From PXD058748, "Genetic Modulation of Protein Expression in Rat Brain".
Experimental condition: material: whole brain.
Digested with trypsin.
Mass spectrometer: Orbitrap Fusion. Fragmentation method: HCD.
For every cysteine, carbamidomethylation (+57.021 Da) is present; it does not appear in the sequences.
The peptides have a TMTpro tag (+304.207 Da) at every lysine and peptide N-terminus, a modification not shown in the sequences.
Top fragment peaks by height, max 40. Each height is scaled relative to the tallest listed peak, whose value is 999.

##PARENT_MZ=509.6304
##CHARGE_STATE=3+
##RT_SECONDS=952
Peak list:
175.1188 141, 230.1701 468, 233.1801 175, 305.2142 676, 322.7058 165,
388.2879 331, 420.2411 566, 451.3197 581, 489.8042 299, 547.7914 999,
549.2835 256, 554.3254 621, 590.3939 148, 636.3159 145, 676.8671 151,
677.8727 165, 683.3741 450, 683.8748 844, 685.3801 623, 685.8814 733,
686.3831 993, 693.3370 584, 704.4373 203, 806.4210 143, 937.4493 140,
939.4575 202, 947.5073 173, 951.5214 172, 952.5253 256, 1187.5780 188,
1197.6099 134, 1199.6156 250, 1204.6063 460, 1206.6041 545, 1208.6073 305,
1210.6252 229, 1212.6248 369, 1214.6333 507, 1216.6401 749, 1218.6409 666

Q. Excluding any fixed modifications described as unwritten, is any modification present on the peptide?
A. None.

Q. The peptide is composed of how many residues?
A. A total of 8 residues.

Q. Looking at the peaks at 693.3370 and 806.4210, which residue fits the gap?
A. Here the gap is 113.0840, a match for leucine or isoleucine (L/I) with its residue mass of 113.0841.

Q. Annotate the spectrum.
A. [(305.2142, "cleaved tag"), (554.3254, "y7^2"), (693.3370, "b4"), (451.3197, "y1"), (420.2411, "b1"), (489.8042, "y6^2"), (549.2835, "b2"), (704.4373, "y3-NH3"), (590.3939, "y2-NH3"), (636.3159, "b3"), (806.4210, "b5")]

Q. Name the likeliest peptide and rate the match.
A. DESGLNRK
Match probability: 0.99

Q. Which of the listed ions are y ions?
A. y1, y6 and y7.

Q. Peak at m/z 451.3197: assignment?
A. At m/z 451.3197: y1, corresponding to the last residue (K), charge 1+.

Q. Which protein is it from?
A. Septin-1 (Septin1, Q5EB96), residues 120 to 127; it is shared, with other genes numbering 4.